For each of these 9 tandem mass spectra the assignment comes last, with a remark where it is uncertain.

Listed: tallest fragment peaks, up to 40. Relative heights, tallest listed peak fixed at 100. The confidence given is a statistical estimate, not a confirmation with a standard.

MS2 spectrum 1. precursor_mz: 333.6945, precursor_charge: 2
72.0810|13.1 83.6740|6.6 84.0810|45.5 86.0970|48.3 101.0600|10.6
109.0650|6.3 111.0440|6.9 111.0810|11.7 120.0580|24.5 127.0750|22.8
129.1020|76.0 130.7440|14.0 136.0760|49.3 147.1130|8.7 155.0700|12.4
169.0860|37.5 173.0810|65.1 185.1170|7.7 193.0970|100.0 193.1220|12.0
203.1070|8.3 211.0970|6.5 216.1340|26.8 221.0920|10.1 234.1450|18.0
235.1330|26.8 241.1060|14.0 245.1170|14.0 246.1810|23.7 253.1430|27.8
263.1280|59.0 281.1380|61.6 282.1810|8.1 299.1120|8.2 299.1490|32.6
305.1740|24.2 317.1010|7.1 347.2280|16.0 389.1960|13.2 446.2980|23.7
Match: not identified

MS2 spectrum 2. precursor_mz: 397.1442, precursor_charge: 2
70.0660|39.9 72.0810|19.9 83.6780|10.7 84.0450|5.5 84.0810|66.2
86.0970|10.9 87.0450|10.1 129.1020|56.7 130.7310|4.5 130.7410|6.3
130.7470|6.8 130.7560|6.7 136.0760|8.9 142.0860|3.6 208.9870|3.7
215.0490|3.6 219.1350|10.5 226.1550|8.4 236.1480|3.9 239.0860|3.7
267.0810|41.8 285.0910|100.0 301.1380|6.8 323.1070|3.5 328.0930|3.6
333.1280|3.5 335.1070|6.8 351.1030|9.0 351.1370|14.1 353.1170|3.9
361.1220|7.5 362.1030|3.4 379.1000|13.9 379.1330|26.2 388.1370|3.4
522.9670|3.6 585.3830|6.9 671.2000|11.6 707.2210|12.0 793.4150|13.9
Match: no reliable match

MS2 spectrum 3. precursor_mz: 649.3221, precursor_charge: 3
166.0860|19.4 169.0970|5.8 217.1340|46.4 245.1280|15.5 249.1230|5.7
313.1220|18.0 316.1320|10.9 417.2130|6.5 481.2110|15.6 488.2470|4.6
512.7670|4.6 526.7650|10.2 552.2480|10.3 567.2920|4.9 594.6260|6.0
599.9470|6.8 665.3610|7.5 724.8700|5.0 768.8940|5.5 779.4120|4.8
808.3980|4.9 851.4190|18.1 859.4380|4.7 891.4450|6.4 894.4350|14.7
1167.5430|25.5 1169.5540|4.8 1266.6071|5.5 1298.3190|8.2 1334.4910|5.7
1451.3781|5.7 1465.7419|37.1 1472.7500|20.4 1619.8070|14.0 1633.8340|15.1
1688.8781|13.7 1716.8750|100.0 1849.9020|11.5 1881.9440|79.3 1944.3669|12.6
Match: unknown

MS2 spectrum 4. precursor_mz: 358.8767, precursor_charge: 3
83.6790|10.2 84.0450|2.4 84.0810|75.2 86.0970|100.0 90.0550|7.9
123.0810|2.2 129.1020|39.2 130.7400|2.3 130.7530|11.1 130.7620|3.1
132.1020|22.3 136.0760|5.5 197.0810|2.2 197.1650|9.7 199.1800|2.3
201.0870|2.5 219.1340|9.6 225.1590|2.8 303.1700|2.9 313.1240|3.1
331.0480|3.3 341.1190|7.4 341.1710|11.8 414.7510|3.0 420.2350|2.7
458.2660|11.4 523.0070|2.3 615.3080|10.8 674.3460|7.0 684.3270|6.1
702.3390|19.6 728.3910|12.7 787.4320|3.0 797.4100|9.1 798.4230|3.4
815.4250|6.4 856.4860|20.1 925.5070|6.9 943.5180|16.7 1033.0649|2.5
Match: no reliable match

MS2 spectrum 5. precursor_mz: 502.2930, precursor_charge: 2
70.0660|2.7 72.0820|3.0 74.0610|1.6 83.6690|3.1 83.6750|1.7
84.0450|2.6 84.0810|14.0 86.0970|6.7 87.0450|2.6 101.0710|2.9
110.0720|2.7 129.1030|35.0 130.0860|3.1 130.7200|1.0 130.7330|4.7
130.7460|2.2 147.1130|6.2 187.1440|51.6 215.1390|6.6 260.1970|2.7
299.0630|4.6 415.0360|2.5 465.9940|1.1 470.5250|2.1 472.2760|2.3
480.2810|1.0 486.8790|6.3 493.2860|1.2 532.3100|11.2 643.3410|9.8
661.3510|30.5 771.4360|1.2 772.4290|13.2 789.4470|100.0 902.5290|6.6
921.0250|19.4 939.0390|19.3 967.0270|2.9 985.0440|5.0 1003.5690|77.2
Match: unassigned

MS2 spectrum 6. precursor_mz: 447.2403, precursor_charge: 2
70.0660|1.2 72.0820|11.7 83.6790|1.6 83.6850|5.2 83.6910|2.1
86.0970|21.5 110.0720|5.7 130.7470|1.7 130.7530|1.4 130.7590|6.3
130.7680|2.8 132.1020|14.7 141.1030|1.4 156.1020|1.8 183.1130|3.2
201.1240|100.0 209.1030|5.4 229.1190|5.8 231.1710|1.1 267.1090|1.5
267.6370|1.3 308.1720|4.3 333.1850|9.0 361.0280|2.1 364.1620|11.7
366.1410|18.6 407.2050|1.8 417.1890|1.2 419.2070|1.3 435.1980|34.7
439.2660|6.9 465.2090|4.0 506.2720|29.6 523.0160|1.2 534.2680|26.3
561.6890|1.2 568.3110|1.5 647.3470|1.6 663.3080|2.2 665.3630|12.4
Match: DLPEHAVL
Confidence in the match: 0.90
Could also be: none in contention
Bonds covered: 5 of 7
From protein: Heterogeneous nuclear ribonucleoprotein U (HNRNPU, Q00839)
Residues: 627-634
Peak assignments: {"Imm-P": 70.0660, "Imm-V": 72.0820, "Imm-L/I": 86.0970, "Imm-H": 110.0720, "y1": 132.1020, "a2": 201.1240, "internal HA": 209.1030, "b2": 229.1190, "y2": 231.1710, "internal EH": 267.1090, "internal HAV": 308.1720, "y6^2+": 333.1850, "internal PEH": 364.1620, "internal PEHA": 435.1980, "y4": 439.2660, "internal PEHAV": 534.2680, "y5": 568.3110, "y6-18": 647.3470, "b6": 663.3080, "y6": 665.3630}

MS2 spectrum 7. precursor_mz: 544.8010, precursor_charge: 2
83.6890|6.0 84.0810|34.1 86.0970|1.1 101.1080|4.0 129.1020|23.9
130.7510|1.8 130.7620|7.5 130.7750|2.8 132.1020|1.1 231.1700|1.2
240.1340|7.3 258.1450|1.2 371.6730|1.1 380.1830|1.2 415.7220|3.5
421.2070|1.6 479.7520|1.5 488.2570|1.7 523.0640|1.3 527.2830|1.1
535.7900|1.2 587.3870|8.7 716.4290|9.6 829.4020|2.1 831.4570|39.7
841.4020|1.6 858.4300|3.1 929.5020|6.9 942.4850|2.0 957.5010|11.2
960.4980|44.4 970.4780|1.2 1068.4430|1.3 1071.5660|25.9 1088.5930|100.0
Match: KEQGKTGEVI
Confidence in the match: 0.85
Could also be: something unlisted (confidence 0.15)
Bonds covered: 4 of 9
From protein: Lysosomal dipeptide transporter MFSD1 (MFSD1, Q9H3U5)
Residues: 245-254
Peak assignments: {"Imm-K-17": 84.0810, "Imm-L/I": 86.0970, "a1": 101.1080, "y1": 132.1020, "y2": 231.1700, "b2-18": 240.1340, "b2": 258.1450, "b8-17^2+": 421.2070, "prec-18^2+": 535.7900, "y8": 831.4570, "b8-17": 841.4020, "b8": 858.4300, "a9": 929.5020, "y9-18": 942.4850, "b9": 957.5010, "y9": 960.4980, "prec": 1088.5930}

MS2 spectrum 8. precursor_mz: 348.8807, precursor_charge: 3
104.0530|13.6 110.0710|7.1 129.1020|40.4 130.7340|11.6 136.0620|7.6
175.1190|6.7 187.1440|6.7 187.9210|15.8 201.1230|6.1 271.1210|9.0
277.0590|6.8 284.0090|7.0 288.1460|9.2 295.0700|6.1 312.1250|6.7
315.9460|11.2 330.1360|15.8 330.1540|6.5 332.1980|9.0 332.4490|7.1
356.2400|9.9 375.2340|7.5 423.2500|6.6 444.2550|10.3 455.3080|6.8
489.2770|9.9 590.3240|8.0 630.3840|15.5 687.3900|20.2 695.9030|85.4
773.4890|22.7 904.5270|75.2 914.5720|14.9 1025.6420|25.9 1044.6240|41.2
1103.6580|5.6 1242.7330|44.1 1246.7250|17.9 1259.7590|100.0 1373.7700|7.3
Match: RVAKTNSLR
Confidence in the match: 0.90
Could also be: none in contention
Bonds covered: 4 of 8
From protein: Borealin (CDCA8, Q53HL2)
Residues: 9-17
Peak assignments: {"y1": 175.1190, "y3": 375.2340, "b4": 455.3080, "y4": 489.2770, "y5": 590.3240, "prec": 1044.6240}

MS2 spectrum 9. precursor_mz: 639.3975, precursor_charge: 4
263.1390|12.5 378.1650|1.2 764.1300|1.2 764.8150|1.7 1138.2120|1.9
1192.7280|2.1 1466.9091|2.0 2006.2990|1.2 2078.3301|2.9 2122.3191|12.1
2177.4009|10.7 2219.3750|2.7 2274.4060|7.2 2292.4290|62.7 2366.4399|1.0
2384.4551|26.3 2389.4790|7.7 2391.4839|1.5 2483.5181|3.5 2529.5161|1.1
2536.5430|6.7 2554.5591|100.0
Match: AVGKNKRLTKGGKKGAKKKVVDPF
Confidence in the match: 0.90
Could also be: none in contention
Bonds covered: 6 of 23
From protein: Small ribosomal subunit protein eS1 (RPS3A, P61247)
Residues: 2-25
Peak assignments: {"y2": 263.1390, "y3": 378.1650, "b22^3+": 764.8150, "b22-17^2+": 1138.2120, "y22^2+": 1192.7280, "b20": 2078.3301, "b21": 2177.4009, "b22-18": 2274.4060, "b22": 2292.4290, "y22-18": 2366.4399, "y22": 2384.4551, "b23": 2389.4790, "y23": 2483.5181, "prec": 2554.5591}

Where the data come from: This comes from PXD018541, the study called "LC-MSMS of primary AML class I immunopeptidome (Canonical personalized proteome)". In terms of species, the sample is from Homo sapiens. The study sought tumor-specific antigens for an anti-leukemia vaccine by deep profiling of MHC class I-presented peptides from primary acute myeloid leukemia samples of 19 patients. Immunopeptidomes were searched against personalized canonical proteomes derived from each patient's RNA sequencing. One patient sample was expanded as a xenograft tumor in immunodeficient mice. The analysis was done without digesting the sample with a protease. Instrument of acquisition: Q Exactive HF.